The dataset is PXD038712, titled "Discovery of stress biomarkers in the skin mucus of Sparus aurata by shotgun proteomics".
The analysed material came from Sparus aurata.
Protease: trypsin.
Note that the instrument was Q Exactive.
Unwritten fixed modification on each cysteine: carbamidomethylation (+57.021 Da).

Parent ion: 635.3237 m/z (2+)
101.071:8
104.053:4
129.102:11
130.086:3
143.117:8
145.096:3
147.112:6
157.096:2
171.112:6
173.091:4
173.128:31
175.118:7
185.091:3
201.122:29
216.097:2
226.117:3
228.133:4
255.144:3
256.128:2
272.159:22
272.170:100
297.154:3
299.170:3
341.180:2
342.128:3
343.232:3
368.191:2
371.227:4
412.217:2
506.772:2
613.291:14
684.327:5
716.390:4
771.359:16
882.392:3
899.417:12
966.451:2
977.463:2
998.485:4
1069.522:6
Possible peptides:
1. TVAVQSAPEDPR, probability 99%
PTMs: none
Elemental formula: C53H88N16O20
Taxon: Sparus aurata
Order taken from the database: T1-V2, P8-D10
Marked peaks: 272.170 -> y2 | 173.128 -> a2 | 201.122 -> b2 | 272.159 -> b3 | 771.359 -> y7 | 613.291 -> y5 | 899.417 -> y8 | 143.117 -> VA-CO internal | 101.071 -> imm. Q | 175.118 -> y1 | 171.112 -> VA internal | 1069.522 -> y10 | 684.327 -> y6 | 228.133 -> VQ internal | 371.227 -> b4 | 299.170 -> AVQ internal | 342.128 -> PED internal | 343.232 -> a4 | 882.392 -> y8-NH3 | 255.144 -> y2-NH3 | 216.097 -> QS internal | 256.128 -> SAP internal